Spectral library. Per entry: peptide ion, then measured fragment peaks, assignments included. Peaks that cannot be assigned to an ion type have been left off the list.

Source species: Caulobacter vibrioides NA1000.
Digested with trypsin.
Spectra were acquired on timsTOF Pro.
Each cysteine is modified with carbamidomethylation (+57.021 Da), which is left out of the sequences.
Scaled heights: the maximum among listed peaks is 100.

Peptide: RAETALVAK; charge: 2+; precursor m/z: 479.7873
201.124 1 y2-NH3
218.150 1 y2
317.220 1 y3
440.224 1 b4-H2O
501.277 1 a5
529.274 17 b5
614.364 10 a6
625.329 5 b6-NH3
642.358 49 b6
713.431 23 a7
741.428 23 b7
802.469 1 y8
812.457 7 b8
958.566 100 precursor
Estimated confidence: near certain

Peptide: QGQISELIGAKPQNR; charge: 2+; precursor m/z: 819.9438
314.148 2 b3
409.222 2 b4-H2O
514.275 15 y4
606.837 2 y11++
625.294 5 b6-H2O
642.362 2 y5
663.368 2 y12++
696.374 2 y6-NH3
739.353 2 b7-NH3
770.426 8 y7
852.441 1 b8-NH3
883.522 12 y8
926.501 2 b9
996.586 2 y9
1638.886 100 precursor
Estimated confidence: near certain